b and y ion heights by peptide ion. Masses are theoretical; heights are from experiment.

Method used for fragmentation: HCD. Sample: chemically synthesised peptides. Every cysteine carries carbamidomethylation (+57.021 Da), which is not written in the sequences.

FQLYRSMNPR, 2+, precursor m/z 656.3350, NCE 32
175.119 ... 34 [y1]
272.172 ... 36 [y2]
276.134 ... 100 [b2]
386.215 ... 7 [y3]
389.218 ... 20 [b3]
462.229 ... 6 [y7^2]
517.255 ... 6 [y4]
518.771 ... 15 [y8^2]
582.801 ... 13 [y9^2]
604.287 ... 40 [y5]
708.383 ... 15 [b5]
795.415 ... 5 [b6]
926.455 ... 12 [b7]
1040.498 ... 67 [b8]
1137.551 ... 17 [b9]

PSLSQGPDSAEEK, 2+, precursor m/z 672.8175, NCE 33
147.113 ... 41 [y1]
185.092 ... 97 [b2]
276.155 ... 18 [y2]
298.176 ... 27 [b3]
385.208 ... 17 [b4]
405.198 ... 16 [y3]
476.235 ... 9 [y4]
513.267 ... 14 [b5]
524.233 ... 7 [y10^2]
563.267 ... 37 [y5]
580.775 ... 9 [y11^2]
624.291 ... 21 [y12^2]
775.347 ... 38 [y7]
782.368 ... 8 [b8]
832.368 ... 100 [y8]
869.400 ... 15 [b9]
960.427 ... 13 [y9]
1047.459 ... 64 [y10]
1160.543 ... 29 [y11]
1247.575 ... 23 [y12]

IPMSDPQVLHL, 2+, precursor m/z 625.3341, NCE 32
132.102 ... 11 [y1]
211.144 ... 18 [b2]
269.161 ... 51 [y2]
342.185 ... 3 [b3]
353.716 ... 2 [y6^2]
382.245 ... 15 [y3]
481.313 ... 7 [y4]
520.266 ... 4 [y9^2]
544.244 ... 11 [b5]
559.787 ... 17 [b10^2]
568.792 ... 100 [y10^2]
609.372 ... 3 [y5]
706.425 ... 81 [y6]
769.355 ... 5 [b7]
821.452 ... 10 [y7]
868.423 ... 24 [b8]
908.484 ... 58 [y8]
981.507 ... 7 [b9]
1039.524 ... 45 [y9]
1118.566 ... 2 [b10]
1136.577 ... 18 [y10]